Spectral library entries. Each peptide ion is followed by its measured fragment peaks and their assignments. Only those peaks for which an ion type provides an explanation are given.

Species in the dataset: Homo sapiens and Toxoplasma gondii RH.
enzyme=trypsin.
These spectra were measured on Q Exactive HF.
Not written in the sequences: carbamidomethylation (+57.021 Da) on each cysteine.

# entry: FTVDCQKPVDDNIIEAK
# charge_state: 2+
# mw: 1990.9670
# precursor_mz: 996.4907
Product m/z	intensity	ion
120.081	1	immonium F
129.103	2	y1-H2O
147.113	2	y1
218.150	3	y2
221.129	2	a2
249.124	2	b2
329.183	5	y3-H2O
330.181	1	b3-H2O
347.192	3	y3
375.135	2	int VDC
404.125	2	int DCQ
460.278	6	y4
463.219	5	b4
503.193	2	int VDCQ
532.221	2	int DCQK
541.229	5	int PVDDN
654.309	10	int PVDDNI
687.406	5	y6
879.410	13	b7
1113.580	100	y10
1369.731	11	y12
Estimated confidence: near certain

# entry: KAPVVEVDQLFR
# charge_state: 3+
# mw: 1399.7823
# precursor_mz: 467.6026
Product m/z	intensity	ion
102.056	2	immonium E
120.081	8	immonium F
158.093	2	y1-NH3
169.134	3	int PV-CO
175.120	12	y1
183.114	3	b2-NH3
197.129	7	int PV
201.124	4	int VE-CO
229.118	3	int VE
233.166	3	int LF-CO
261.160	2	int LF
268.167	3	int APV
296.198	10	int PVV
305.161	5	y2-NH3
322.188	16	y2
343.164	2	int VDQ
357.177	1	int DQL
367.235	3	int APVV
368.266	1	a4
379.235	3	b4-NH3
396.261	18	b4
418.246	3	y3-NH3
425.241	18	int PVVE
435.272	28	y3
478.306	4	b5-NH3
495.331	18	b5
524.310	5	int PVVEV
546.305	31	y4-NH3
563.331	58	y4
596.378	10	a6
606.359	6	b6-H2O
624.373	32	b6
661.333	11	y5-NH3
678.357	100	y5
777.425	51	y6
888.457	19	y7-H2O
906.472	28	y7
Estimated confidence: near certain